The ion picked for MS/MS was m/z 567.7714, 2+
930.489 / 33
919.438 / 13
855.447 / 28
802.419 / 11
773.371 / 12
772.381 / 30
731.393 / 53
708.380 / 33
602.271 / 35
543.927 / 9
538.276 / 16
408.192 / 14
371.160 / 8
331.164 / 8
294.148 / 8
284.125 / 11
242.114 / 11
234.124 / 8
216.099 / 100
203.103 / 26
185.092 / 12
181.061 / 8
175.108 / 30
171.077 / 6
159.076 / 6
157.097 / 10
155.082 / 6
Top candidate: TNFGIGHNM(+15.99)K
Probability: 99%
Chemical formula: C48H75N15O15S
Theoretical neutral mass: 1133.5288 Da
Precursor error: -0.5 ppm
Intensity explained: 51%
Backbone bonds with an ion: 5 of 9
Precursor neutral mass: 1133.528 Da
What each peak is:
y2 +M(+15.99)K 294.148
y3 +N 408.192
y5 +GH 602.271
y7 +GI 772.381
y8 +F 919.438
b2 +TN 216.099
y5-CH4SO 538.276
y7-CH4SO 708.380
y8-CH4SO 855.447

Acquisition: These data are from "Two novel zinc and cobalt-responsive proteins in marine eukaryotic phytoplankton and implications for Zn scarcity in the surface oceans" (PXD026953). Log-phase biomass pooled from duplicate cultures; SDS/HEPES lysis, DTT/iodoacetamide, magnetic bead (SP3-like) cleanup, overnight trypsin digestion; reverse-phase LC-MS/MS on a Q Exactive, technical triplicate injections, spectral counting. Conditions of this sample: organism: Thalassiosira pseudonana; strain: CCMP1335; material: whole cells; treatment: cobalt added (no zinc); time: log phase; medium: EDTA-buffered trace metal seawater medium. Proteolysis: trypsin. Instrument for these spectra: Q Exactive.